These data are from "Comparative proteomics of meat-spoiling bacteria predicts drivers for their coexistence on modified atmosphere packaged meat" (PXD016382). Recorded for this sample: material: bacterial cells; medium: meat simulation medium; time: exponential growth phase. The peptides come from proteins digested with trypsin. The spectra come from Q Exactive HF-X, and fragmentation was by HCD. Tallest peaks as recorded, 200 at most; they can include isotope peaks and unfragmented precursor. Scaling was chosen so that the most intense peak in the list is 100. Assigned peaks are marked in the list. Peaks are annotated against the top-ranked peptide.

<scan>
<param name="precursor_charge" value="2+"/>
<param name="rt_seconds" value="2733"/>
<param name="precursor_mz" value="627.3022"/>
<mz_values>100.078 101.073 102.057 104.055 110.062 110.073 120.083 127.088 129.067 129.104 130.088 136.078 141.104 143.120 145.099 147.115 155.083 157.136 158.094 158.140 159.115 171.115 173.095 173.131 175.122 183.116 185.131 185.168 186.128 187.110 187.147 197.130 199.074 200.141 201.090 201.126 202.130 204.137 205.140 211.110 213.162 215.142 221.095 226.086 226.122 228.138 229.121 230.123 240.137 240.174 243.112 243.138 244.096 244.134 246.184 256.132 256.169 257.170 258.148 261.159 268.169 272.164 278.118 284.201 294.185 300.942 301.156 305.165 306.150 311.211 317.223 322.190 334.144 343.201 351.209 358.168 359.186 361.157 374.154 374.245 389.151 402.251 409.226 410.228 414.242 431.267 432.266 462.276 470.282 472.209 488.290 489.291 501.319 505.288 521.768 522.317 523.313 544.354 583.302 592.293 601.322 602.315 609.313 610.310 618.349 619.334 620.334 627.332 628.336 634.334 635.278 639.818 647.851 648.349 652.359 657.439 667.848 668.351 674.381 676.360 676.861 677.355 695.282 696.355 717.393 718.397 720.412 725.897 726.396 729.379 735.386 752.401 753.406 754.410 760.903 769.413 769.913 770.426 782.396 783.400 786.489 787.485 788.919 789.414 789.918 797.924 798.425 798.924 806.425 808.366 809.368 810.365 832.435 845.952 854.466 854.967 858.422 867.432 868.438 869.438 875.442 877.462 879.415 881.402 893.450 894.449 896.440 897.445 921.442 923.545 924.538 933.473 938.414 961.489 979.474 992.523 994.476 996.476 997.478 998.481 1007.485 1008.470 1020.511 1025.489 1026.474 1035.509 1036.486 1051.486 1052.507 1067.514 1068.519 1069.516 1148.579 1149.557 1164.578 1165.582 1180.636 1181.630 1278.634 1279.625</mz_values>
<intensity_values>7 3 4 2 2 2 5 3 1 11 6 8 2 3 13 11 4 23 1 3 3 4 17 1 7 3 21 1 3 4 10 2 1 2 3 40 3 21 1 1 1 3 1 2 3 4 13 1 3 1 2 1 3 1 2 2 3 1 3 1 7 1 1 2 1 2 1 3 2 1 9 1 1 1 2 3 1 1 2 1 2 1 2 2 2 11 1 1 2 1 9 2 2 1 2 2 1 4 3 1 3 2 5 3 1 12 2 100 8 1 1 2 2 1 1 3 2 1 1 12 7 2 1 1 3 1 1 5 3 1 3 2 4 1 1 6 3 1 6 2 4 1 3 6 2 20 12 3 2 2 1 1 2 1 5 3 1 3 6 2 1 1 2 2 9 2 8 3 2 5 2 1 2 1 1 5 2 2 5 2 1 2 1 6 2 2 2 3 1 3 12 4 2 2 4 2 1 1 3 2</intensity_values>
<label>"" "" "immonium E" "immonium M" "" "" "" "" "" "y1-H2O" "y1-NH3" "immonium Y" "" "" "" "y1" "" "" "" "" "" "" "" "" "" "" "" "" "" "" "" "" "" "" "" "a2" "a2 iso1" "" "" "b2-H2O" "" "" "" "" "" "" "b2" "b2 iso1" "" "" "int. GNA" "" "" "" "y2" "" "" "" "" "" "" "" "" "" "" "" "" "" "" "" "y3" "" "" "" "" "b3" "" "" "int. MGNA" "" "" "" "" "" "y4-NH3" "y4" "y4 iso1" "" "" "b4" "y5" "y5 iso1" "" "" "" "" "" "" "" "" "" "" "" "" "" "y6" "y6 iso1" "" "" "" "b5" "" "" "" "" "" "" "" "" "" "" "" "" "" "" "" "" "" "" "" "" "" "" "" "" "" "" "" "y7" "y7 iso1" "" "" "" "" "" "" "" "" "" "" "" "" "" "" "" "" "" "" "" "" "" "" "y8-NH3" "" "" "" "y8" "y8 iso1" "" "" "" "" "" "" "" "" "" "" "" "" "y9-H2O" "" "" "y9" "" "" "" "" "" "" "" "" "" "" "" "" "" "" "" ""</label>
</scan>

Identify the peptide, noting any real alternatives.
DLENYMGNAVK (prob. 99%)
Likely co-fragmented peptide: ALAEDTEISFR, charge 2, m/z 626.32; its peaks: 175.122 [y1] | 185.131 [b2] | 256.169 [b3] | 322.190 [y2] | 409.226 [y3] | 752.401 [y6] | 867.432 [y7] | 996.476 [y8] | 1067.514 [y9]